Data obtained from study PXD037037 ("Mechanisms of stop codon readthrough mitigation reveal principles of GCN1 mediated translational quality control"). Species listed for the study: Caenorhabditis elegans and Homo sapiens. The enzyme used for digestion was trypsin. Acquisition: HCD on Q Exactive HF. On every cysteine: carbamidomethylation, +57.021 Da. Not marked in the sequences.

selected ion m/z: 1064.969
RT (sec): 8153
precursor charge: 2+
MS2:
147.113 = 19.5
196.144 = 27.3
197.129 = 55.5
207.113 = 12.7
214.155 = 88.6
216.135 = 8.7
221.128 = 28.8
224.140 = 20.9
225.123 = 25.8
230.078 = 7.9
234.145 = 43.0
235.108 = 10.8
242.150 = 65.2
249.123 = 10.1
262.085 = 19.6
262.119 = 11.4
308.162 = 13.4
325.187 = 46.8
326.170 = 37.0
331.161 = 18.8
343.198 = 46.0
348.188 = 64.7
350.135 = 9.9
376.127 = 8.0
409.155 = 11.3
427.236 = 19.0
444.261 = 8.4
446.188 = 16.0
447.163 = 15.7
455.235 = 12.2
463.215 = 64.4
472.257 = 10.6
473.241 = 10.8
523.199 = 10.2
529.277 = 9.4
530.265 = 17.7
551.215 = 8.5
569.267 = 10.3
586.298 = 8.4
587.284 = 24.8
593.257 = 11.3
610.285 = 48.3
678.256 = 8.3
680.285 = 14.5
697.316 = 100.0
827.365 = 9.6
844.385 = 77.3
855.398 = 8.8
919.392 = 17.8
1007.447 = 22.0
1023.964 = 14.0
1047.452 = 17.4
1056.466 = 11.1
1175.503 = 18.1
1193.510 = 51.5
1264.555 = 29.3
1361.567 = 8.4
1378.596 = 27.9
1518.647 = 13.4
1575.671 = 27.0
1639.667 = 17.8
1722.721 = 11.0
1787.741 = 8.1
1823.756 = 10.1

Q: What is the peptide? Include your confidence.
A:
1. QLTFGGM[+15.9949]NAEGYFSFDNSK	secure

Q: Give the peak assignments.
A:
* 697.32 = y6
* 214.16 = a2
* 844.39 = y7
* 242.15 = b2
* 348.19 = y3
* 463.22 = y4
* 1193.51 = y10
* 610.29 = y5
* 325.19 = b3-H2O
* 343.20 = b3
* 234.15 = y2
* 326.17 = b3-NH3
* 1264.56 = y11
* 221.13 = internal-TF-CO
* 1378.60 = y12
* 1575.67 = y15-CH4SO
* 225.12 = b2-NH3
* 587.28 = b6-NH3
* 1007.45 = y8
* 224.14 = b2-H2O
* 262.09 = internal-M[+15.9949]N
* 147.11 = y1
* 331.16 = y3-NH3
* 1175.50 = y10-H2O
* 1639.67 = y15
* 919.39 = b9-NH3
* 530.27 = b5-NH3
* 1047.45 = b10-H2O
* 446.19 = y4-NH3
* 680.29 = y6-NH3
* 1518.65 = y14-CH4SO
* 207.11 = internal-FS-CO
* 262.12 = internal-FGG
* 593.26 = y5-NH3
* 409.16 = internal-FGGM[+15.9949]
* 235.11 = internal-FS
* 473.24 = b4-NH3
* 472.26 = b4-H2O
* 249.12 = internal-TF
* 350.14 = internal-EGY
* 827.37 = y7-NH3
* 529.28 = b5-H2O
* 216.14 = y2-H2O
* 586.30 = b6-H2O
* 1361.57 = y12-NH3
* 376.13 = internal-GGM[+15.9949]N
* 230.08 = internal-DN

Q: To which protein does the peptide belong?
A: Protein TolB (tag-10, G5EG67, Caenorhabditis elegans), residues 75 to 93.

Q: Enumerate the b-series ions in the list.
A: b2 and b3.

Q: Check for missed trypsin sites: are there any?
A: None.